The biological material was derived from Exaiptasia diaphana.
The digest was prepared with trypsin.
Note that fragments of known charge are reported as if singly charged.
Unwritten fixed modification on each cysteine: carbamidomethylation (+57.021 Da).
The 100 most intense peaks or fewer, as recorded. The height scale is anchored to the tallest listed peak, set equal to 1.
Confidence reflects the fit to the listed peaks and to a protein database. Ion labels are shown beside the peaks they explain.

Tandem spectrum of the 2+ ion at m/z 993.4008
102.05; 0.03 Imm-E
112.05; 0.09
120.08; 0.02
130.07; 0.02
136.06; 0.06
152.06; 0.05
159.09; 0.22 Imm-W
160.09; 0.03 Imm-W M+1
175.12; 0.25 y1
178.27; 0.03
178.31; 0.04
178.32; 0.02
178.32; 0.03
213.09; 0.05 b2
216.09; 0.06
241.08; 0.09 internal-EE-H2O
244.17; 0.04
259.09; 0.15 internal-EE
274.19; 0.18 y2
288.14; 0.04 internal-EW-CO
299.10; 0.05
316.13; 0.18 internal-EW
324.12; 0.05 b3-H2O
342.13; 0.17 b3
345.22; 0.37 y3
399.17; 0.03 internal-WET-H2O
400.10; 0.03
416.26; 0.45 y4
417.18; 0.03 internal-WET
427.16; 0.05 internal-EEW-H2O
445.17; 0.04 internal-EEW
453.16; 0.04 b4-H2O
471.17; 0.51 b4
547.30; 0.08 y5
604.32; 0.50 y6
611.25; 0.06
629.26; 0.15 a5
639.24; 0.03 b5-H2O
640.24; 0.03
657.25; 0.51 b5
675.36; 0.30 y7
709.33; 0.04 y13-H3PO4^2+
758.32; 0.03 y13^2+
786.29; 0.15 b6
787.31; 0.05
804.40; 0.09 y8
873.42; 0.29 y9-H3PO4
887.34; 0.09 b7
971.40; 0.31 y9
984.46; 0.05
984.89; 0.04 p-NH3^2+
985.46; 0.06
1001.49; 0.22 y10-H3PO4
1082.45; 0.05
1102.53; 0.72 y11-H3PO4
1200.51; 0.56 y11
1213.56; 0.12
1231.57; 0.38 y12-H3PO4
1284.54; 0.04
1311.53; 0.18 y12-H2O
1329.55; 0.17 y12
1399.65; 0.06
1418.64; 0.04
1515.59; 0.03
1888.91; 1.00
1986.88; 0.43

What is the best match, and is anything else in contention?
{"[Gln->pyro-Glu]-QTEEWETQS[Phospho]EAGMAAVR": "99%"}